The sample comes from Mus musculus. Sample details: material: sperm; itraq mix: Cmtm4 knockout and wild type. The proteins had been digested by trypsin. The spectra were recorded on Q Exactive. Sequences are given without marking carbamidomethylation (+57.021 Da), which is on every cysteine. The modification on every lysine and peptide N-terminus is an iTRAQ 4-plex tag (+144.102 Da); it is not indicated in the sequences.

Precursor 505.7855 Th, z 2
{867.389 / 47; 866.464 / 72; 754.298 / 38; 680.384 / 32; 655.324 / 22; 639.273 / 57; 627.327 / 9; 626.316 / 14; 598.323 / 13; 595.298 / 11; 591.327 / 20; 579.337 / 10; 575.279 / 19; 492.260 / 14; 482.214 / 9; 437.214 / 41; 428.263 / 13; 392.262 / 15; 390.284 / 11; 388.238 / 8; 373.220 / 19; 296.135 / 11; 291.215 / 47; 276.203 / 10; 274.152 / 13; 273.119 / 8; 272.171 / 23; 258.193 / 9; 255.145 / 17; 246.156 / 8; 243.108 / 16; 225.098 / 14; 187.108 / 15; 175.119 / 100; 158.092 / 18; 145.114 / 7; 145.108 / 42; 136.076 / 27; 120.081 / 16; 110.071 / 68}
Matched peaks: 175.119 y1 +R, 272.171 y2 +P, 579.337 y5 +GHI, 680.384 y6 +T, 626.316 b4, 158.092 y1-NH3, 255.145 y2-NH3, 598.323 a4, 296.135 int TGH, 110.071 immonium H, 145.108 intact tag
Candidate: WTGHIPR - high
Chemical formula: C44[13C]3H71N14[15N]O10; Monoisotopic mass: 1009.5579 Da; Precursor mass error: -1.5 ppm; Share of listed intensity explained: 36%; Bonds covered: 5 of 6; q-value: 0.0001; Source protein: Protein-tyrosine sulfotransferase 2 (Tpst2, O88856); Position in protein: 300-306; Measured neutral mass: 1009.556 Da; Residues the ladder does not order: G3-H4